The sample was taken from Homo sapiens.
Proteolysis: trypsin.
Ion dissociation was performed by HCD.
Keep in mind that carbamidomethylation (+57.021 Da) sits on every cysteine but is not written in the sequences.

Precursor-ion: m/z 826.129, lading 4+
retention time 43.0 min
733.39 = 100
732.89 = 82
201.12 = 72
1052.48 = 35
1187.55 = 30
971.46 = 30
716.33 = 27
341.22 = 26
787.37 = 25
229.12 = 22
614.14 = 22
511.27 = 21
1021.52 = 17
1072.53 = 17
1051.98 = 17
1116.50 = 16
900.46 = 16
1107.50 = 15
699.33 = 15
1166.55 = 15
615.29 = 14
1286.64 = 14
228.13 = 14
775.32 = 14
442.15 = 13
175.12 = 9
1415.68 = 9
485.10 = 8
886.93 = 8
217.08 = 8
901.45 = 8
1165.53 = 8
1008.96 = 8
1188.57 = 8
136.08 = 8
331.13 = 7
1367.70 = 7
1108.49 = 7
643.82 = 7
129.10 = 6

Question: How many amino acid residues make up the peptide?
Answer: Residue count: 31.

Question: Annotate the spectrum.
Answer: 175.12 [y1], 201.12 [a2], 217.08 [internal-SE], 228.13 [internal-VQ], 229.12 [b2], 331.13 [internal-QSD], 615.29 [y5], 643.82 [y12 2+], 699.33 [y13-H2O 2+], 716.33 [y6], 775.32 [b8], 787.37 [y7], 886.93 [y16 2+], 900.46 [y8], 1008.96 [y18 2+], 1052.48 [y19 2+], 1072.53 [y10], 1107.50 [y20-H2O 2+], 1116.50 [y20 2+], 1187.55 [y11], 1286.64 [y12], 1415.68 [y13]

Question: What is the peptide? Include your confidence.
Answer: DISEGGESPVVQSDEEEVQ[Deamidated]VDTALATSHTDR
Reliability: near certain, 98%